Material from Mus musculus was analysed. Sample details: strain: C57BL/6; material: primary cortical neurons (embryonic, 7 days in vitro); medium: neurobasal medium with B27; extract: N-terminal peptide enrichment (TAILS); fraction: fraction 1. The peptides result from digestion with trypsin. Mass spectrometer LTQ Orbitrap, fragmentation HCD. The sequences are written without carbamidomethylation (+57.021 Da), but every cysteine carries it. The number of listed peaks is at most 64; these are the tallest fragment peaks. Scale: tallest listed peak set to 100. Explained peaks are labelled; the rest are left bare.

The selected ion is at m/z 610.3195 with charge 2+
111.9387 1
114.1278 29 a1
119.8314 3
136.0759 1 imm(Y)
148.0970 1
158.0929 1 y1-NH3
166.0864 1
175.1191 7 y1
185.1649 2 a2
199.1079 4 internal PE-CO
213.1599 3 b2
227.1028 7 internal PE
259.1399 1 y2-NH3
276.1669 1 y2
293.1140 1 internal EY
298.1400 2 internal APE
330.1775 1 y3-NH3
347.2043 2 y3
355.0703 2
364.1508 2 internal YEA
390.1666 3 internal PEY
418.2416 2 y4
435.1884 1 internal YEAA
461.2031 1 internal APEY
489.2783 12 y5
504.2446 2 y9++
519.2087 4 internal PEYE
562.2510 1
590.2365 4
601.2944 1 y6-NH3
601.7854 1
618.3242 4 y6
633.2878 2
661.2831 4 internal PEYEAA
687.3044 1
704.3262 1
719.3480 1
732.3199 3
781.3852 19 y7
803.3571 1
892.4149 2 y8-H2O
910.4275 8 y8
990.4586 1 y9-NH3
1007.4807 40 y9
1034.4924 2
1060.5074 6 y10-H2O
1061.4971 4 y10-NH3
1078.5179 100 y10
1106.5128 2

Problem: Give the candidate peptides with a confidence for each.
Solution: [+28.0313]-LAPEYEAAATR
Match probability: 0.90
Other possibilities: n/a

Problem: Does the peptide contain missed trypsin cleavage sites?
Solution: None.

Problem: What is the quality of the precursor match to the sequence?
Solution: The mass error is 0.0 ppm, as the calculated m/z is 610.3195.

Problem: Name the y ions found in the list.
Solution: y1, y2, y3, y4, y5, y6, y7, y8, y9 and y10.

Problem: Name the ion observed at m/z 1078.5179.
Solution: The signal at m/z 1078.5179 is annotated y10: the last 10 residues (APEYEAAATR), charge 1+.